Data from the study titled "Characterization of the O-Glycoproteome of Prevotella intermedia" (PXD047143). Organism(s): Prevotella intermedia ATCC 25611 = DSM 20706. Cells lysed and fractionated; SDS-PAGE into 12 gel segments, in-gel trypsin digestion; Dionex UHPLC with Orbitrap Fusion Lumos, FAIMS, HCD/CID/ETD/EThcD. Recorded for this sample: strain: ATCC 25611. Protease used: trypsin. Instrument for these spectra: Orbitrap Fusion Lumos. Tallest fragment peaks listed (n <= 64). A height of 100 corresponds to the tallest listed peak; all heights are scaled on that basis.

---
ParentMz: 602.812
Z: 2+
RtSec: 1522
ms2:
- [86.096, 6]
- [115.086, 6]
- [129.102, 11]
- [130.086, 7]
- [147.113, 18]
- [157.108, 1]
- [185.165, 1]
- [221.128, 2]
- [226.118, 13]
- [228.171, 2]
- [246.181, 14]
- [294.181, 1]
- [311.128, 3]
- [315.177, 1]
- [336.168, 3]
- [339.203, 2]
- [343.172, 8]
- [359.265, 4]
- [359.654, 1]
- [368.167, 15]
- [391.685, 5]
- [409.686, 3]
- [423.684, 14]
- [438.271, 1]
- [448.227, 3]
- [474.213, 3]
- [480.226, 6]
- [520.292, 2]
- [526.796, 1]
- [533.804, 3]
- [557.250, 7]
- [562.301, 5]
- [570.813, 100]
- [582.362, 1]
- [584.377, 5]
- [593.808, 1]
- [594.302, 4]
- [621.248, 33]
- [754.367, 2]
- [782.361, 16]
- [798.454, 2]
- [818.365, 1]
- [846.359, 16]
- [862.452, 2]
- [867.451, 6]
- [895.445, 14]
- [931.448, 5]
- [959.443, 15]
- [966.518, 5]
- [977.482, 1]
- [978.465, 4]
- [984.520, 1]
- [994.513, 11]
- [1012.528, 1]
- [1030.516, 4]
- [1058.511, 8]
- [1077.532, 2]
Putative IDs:
- RADMM(+15.99)PQLVK, 95%
Elemental formula: C50H89N15O15S2
Calculated monoisotopic mass: 1203.6104 Da
Matched intensity: 83%
Bond coverage: 8 of 9
Residues whose order the peaks leave open: R1-A2
Fragment annotation:
147.113: y(1)
246.181: y(2)
359.265: y(3)
584.377: y(5)
862.452: y(7)
977.482: y(8)
343.172: b(3)
474.213: b(4)
621.248: b(5)
311.128: b(5)^2+
359.654: b(6)^2+
846.359: b(7)
423.684: b(7)^2+
959.443: b(8)
480.226: b(8)^2+
1058.511: b(9)
129.102: y(1)-H2O
130.086: y(1)-NH3
228.171: y(2)-H2O
798.454: y(7)-CH4SO
984.520: y(9)-CH4SO
557.250: b(5)-CH4SO
782.361: b(7)-CH4SO
895.445: b(8)-CH4SO
994.513: b(9)-CH4SO
315.177: a(3)
818.365: a(7)
931.448: a(8)
1030.516: a(9)
570.813: precursor-CH4SO^2+
593.808: precursor-H2O^2+
594.302: precursor-NH3^2+
226.118: PQ internal
339.203: PQL internal
438.271: PQLV internal
86.096: imm L/I